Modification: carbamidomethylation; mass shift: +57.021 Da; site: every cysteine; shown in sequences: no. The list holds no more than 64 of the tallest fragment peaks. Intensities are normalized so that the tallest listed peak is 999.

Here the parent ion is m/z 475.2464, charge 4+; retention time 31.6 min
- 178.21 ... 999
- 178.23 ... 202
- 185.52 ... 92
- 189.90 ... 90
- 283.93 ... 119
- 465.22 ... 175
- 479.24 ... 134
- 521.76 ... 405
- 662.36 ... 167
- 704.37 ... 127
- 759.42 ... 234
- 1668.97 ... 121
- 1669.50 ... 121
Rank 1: K[+114.0429]GEPHHELPPGSTK[+114.0429]R, probability 35%; else something unlisted, probability 65%
Fragment assignments: y5 at 662.36 | y6 at 759.42 | b7^2 at 465.22 | b8^2 at 521.76

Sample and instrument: Taxon: Homo sapiens. Experimental condition: strain: HEK293T; material: cells; extract: K-ε-GG ubiquitin remnant peptide enrichment. The proteins had been digested by trypsin. Instrument used: Orbitrap Fusion Lumos. Fragmentation used: HCD.